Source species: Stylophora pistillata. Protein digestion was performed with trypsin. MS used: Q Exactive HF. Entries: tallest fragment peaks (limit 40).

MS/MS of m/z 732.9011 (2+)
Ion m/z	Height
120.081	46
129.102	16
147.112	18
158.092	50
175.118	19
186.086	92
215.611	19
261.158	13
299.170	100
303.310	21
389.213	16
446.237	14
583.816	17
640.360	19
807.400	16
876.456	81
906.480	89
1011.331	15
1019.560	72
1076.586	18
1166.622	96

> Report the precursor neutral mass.
1463.788 Da [(m/z − 1.00728) × 2].

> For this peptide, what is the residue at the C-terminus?
K = lysine.

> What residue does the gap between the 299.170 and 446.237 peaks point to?
Spacing 147.067 -> phenylalanine (F), residue mass 147.068.

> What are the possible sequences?
NALFIVFRDGQGK, 0.99

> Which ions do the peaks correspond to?
120.081 = imm. F, 129.102 = y1-H2O, 147.112 = y1, 158.092 = a2, 186.086 = b2, 261.158 = int. LF, 299.170 = b3, 389.213 = y4, 446.237 = b4, 583.816 = y10^2+, 640.360 = y11^2+, 807.400 = y7, 906.480 = y8, 1019.560 = y9, 1076.586 = b9, 1166.622 = y10